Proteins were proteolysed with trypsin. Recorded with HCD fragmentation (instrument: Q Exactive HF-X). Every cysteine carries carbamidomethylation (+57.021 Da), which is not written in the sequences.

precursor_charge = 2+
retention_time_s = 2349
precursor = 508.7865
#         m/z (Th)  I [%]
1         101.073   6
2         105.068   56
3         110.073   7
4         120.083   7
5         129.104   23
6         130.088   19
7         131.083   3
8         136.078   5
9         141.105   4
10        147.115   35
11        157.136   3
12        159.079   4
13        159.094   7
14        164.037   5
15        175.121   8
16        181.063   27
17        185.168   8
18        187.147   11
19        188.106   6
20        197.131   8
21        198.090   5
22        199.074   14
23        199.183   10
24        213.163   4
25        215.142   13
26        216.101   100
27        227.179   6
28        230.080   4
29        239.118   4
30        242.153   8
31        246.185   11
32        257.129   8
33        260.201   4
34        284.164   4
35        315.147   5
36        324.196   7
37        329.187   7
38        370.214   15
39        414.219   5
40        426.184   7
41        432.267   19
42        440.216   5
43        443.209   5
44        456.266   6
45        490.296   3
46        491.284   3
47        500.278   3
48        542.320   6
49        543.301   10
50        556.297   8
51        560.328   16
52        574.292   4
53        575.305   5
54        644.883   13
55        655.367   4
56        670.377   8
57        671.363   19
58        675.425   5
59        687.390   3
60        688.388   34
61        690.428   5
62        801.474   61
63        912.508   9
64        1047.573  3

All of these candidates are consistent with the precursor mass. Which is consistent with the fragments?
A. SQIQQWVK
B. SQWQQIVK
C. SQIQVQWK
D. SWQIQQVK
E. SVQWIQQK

A, peptide SQIQQWVK.

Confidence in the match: firm, 99%
Peak assignments: 216.101 = b2+; 801.474 = y6+; 147.115 = y1+; 688.388 = y5+; 129.104 = y1-H2O+; 432.267 = y3+; 671.363 = y5-NH3+; 130.088 = y1-NH3+; 560.328 = y4+; 370.214 = internal QIQ; 199.074 = b2-NH3+; 246.185 = y2+; 543.301 = y4-NH3+; 912.508 = y7-NH3+; 242.153 = internal QI; 257.129 = internal QQ; 556.297 = internal IQQW; 329.187 = b3+; 159.094 = immonium W; 101.073 = immonium Q; 542.320 = y4-H2O+; 188.106 = a2+; 198.090 = b2-H2O+; 414.219 = internal QWV; 443.209 = internal QQW; 440.216 = b4-NH3+; 500.278 = p-NH3++